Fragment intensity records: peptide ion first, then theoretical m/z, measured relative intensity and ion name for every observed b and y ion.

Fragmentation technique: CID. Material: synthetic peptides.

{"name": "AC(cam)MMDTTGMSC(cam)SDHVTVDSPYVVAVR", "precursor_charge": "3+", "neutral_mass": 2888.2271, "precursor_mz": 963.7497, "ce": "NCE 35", "ions": [[345.224, 3.0, "y3"], [363.116, 10.0, "b3"], [402.242, 1.0, "y7++"], [444.293, 3.0, "y4"], [445.758, 1.0, "y8++"], [494.156, 3.0, "b4"], [543.361, 3.0, "y5"], [609.183, 7.0, "b5"], [706.425, 3.0, "y6"], [710.231, 10.0, "b6"], [721.394, 3.0, "y13++"], [778.907, 5.0, "y14++"], [793.264, 11.0, "b14++"], [803.477, 27.0, "y7"], [811.278, 11.0, "b7"], [822.423, 8.0, "y15++"], [842.798, 9.0, "b15++"], [868.300, 6.0, "b8"], [890.509, 24.0, "y8"], [893.322, 8.0, "b16++"], [902.438, 16.0, "y16++"], [942.856, 16.0, "b17++"], [945.954, 92.0, "y17++"], [999.340, 11.0, "b9"], [1000.370, 16.0, "b18++"], [1005.536, 22.0, "y9"], [1011.475, 28.0, "y18++"], [1039.985, 100.0, "y19++"], [1043.886, 18.0, "b19++"], [1086.372, 4.0, "b10"], [1090.509, 67.0, "y20++"], [1092.412, 3.0, "b20++"], [1104.605, 12.0, "y10"], [1141.033, 59.0, "y21++"], [1173.944, 1.0, "b21++"], [1198.547, 97.0, "y22++"], [1205.652, 21.0, "y11"], [1223.478, 2.0, "b22++"], [1246.403, 4.0, "b11"], [1264.067, 86.0, "y23++"], [1273.012, 5.0, "b23++"], [1304.721, 2.0, "y12"], [1308.531, 2.0, "b24++"], [1329.587, 98.0, "y24++"], [1358.065, 4.0, "b25++"], [1441.780, 2.0, "y13"]]}

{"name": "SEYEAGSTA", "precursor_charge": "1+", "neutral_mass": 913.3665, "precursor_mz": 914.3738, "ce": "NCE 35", "ions": [[380.145, 7.0, "b3"], [406.193, 14.0, "y5"], [509.188, 5.0, "b4"], [535.236, 7.0, "y6"], [580.225, 46.0, "b5"], [637.246, 34.0, "b6"], [698.299, 23.0, "y7"], [724.278, 52.0, "b7"], [825.326, 100.0, "b8"], [827.342, 5.0, "y8"]]}

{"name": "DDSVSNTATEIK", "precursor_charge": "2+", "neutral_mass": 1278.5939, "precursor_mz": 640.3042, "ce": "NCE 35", "ions": [[231.061, 4.0, "b2"], [260.197, 6.0, "y2"], [318.093, 9.0, "b3"], [389.239, 11.0, "y3"], [417.162, 13.0, "b4"], [490.287, 18.0, "y4"], [504.194, 7.0, "b5"], [525.277, 13.0, "y10++"], [561.324, 8.0, "y5"], [582.791, 2.0, "y11++"], [618.237, 2.0, "b6"], [662.372, 10.0, "y6"], [719.284, 3.0, "b7"], [776.415, 16.0, "y7"], [790.321, 6.0, "b8"], [863.447, 100.0, "y8"], [891.369, 4.0, "b9"], [962.515, 10.0, "y9"], [1020.412, 6.0, "b10"], [1049.547, 8.0, "y10"], [1133.496, 18.0, "b11"]]}

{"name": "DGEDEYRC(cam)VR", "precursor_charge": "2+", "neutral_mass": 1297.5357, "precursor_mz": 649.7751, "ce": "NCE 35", "ions": [[377.195, 10.0, "y5++"], [433.170, 5.0, "b7++"], [434.218, 3.0, "y3"], [441.716, 18.0, "y6++"], [499.230, 7.0, "y7++"], [546.168, 1.0, "b5"], [592.262, 100.0, "y9++"], [865.332, 3.0, "b7"], [1124.431, 3.0, "b9"]]}

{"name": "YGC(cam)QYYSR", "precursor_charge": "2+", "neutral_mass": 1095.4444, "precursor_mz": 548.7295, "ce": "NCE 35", "ions": [[175.119, 11.1, "y1"], [221.092, 11.1, "b2"], [262.151, 29.6, "y2"], [381.123, 31.5, "b3"], [425.214, 61.1, "y3"], [438.687, 100.0, "y6++"], [467.198, 7.4, "y7++"], [509.181, 31.5, "b4"], [588.278, 55.6, "y4"], [672.245, 13.0, "b5"], [716.336, 55.6, "y5"], [835.308, 16.7, "b6"], [876.367, 27.8, "y6"], [922.340, 5.6, "b7"], [933.388, 27.8, "y7"]]}

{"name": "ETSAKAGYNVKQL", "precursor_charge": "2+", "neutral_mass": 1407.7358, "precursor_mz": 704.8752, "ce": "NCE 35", "ions": [[260.160, 9.0, "y2"], [388.255, 13.0, "y3"], [389.167, 5.0, "b4"], [461.717, 1.0, "b9++"], [487.324, 4.0, "y4"], [511.251, 3.0, "b10++"], [517.262, 5.0, "b5"], [546.314, 5.0, "y10++"], [575.299, 8.0, "b11++"], [588.299, 7.0, "b6"], [589.830, 17.0, "y11++"], [601.367, 7.0, "y5"], [639.328, 100.0, "b12++"], [640.354, 29.0, "y12++"], [645.320, 5.0, "b7"], [764.430, 3.0, "y6"], [808.384, 5.0, "b8"], [821.452, 14.0, "y7"], [892.489, 22.0, "y8"], [922.427, 6.0, "b9"], [1020.584, 11.0, "y9"], [1021.495, 29.0, "b10"], [1091.621, 3.0, "y10"], [1149.590, 65.0, "b11"], [1178.653, 3.0, "y11"]]}

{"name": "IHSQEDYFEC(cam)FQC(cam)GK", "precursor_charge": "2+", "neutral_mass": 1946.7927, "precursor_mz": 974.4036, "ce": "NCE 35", "ions": [[338.182, 7.8, "b3"], [364.165, 14.4, "y3"], [437.190, 1.1, "b7++"], [466.241, 2.2, "b4"], [492.223, 10.0, "y4"], [510.725, 1.1, "b8++"], [538.220, 1.1, "y8++"], [575.246, 1.1, "b9++"], [595.283, 6.7, "b5"], [619.752, 3.3, "y9++"], [639.292, 12.2, "y5"], [677.266, 4.4, "y10++"], [710.310, 20.0, "b6"], [728.796, 3.3, "b11++"], [741.787, 2.2, "y11++"], [792.825, 2.2, "b12++"], [799.323, 41.1, "y6"], [849.332, 11.1, "y13++"], [873.374, 26.7, "b7"], [901.351, 4.4, "b14++"], [917.862, 68.9, "y14++"], [928.365, 46.7, "y7"], [1020.442, 20.0, "b8"], [1075.434, 38.9, "y8"], [1149.485, 30.0, "b9"], [1238.497, 37.8, "y9"], [1309.515, 7.8, "b10"], [1353.524, 27.8, "y10"], [1456.584, 11.1, "b11"], [1482.566, 17.8, "y11"], [1584.642, 11.1, "b12"], [1610.625, 28.9, "y12"], [1697.657, 100.0, "y13"], [1744.673, 4.4, "b13"]]}

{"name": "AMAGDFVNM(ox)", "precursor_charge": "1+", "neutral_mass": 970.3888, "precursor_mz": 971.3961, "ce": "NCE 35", "ions": [[280.096, 6.0, "y2"], [379.165, 11.0, "y3"], [446.170, 11.0, "b5"], [526.233, 17.0, "y4"], [593.239, 26.0, "b6"], [641.260, 4.0, "y5"], [692.307, 100.0, "b7"], [698.281, 17.0, "y6"], [769.319, 54.0, "y7"], [806.350, 41.0, "b8"], [900.359, 2.0, "y8"]]}

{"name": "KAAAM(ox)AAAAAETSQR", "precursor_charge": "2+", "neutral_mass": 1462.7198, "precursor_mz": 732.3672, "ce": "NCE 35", "ions": [[271.176, 7.5, "b3"], [342.214, 7.5, "b4"], [381.691, 5.0, "y7++"], [390.210, 12.5, "y3"], [489.249, 7.5, "b5"], [491.257, 37.5, "y4"], [560.286, 20.0, "b6"], [561.764, 5.0, "y11++"], [620.300, 35.0, "y5"], [631.323, 30.0, "b7"], [645.311, 5.0, "b14++"], [691.337, 75.0, "y6"], [702.360, 45.0, "b8"], [762.374, 80.0, "y7"], [773.397, 20.0, "b9"], [833.411, 100.0, "y8"], [844.435, 12.5, "b10"], [904.448, 95.0, "y9"], [973.477, 20.0, "b11"], [975.485, 82.5, "y10"], [1074.525, 7.5, "b12"], [1122.521, 32.5, "y11"], [1193.558, 35.0, "y12"], [1264.595, 42.5, "y13"], [1289.615, 5.0, "b14"]]}

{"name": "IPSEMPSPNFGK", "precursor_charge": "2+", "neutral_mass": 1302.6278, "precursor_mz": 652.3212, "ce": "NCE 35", "ions": [[204.134, 1.0, "y2"], [211.144, 2.0, "b2"], [298.176, 2.0, "b3"], [351.203, 3.0, "y3"], [373.695, 3.0, "y7++"], [427.219, 7.0, "b4"], [439.215, 2.0, "y8++"], [465.246, 2.0, "y4"], [547.253, 1.0, "y10++"], [558.259, 20.0, "b5"], [562.298, 7.0, "y5"], [595.779, 100.0, "y11++"], [742.344, 4.0, "b7"], [746.383, 79.0, "y7"], [877.424, 18.0, "y8"], [953.440, 2.0, "b9"], [1006.466, 7.0, "y9"], [1093.498, 20.0, "y10"], [1100.508, 4.0, "b10"], [1157.530, 2.0, "b11"], [1190.551, 4.0, "y11"]]}

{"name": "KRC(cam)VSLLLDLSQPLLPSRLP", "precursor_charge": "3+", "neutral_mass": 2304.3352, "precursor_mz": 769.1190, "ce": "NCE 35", "ions": [[385.256, 1.0, "y3"], [429.255, 3.0, "b7++"], [446.784, 9.0, "y8++"], [472.288, 3.0, "y4"], [485.797, 4.0, "b8++"], [510.814, 3.0, "y9++"], [543.310, 15.0, "b9++"], [544.302, 2.0, "b4"], [554.330, 1.0, "y10++"], [569.341, 62.0, "y5"], [599.852, 12.0, "b10++"], [610.872, 3.0, "y11++"], [631.334, 1.0, "b5"], [643.368, 9.0, "b11++"], [668.385, 3.0, "y12++"], [682.425, 20.0, "y6"], [707.398, 82.0, "b12++"], [724.927, 19.0, "y13++"], [744.419, 10.0, "b6"], [755.924, 7.0, "b13++"], [795.509, 7.0, "y7"], [812.466, 21.0, "b14++"], [838.011, 2.0, "y15++"], [857.503, 4.0, "b7"], [869.008, 100.0, "b15++"], [881.527, 1.0, "y16++"], [892.561, 70.0, "y8"], [917.535, 4.0, "b16++"], [931.062, 6.0, "y17++"], [961.051, 3.0, "b17++"], [970.587, 4.0, "b8"], [1011.077, 2.0, "y18++"], [1020.620, 6.0, "y9"], [1039.101, 5.0, "b18++"], [1085.614, 6.0, "b9"], [1089.127, 5.0, "y19++"], [1095.643, 13.0, "b19++"], [1107.652, 8.0, "y10"], [1198.698, 2.0, "b10"], [1220.736, 4.0, "y11"], [1285.730, 1.0, "b11"], [1335.763, 2.0, "y12"], [1413.788, 5.0, "b12"]]}

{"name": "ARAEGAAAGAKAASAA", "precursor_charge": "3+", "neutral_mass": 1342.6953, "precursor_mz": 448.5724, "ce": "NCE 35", "ions": [[161.092, 3.0, "y2"], [248.124, 7.0, "y3"], [299.183, 2.0, "b3"], [314.164, 6.0, "b7++"], [319.161, 1.0, "y4"], [323.680, 4.0, "y8++"], [349.683, 26.0, "b8++"], [359.198, 9.0, "y9++"], [378.193, 10.0, "b9++"], [390.198, 1.0, "y5"], [394.717, 3.0, "y10++"], [413.712, 12.0, "b10++"], [428.225, 8.0, "b4"], [430.235, 7.0, "y11++"], [477.759, 3.0, "b11++"], [513.278, 26.0, "b12++"], [518.293, 7.0, "y6"], [523.267, 1.0, "y13++"], [548.797, 30.0, "b13++"], [556.284, 3.0, "b6"], [558.786, 3.0, "y14++"], [589.330, 6.0, "y7"], [592.313, 30.0, "b14++"], [627.321, 100.0, "b7"], [636.836, 1.0, "y15++"], [646.352, 18.0, "y8"], [698.358, 6.0, "b8"], [717.389, 2.0, "y9"], [755.379, 1.0, "b9"], [826.417, 3.0, "b10"]]}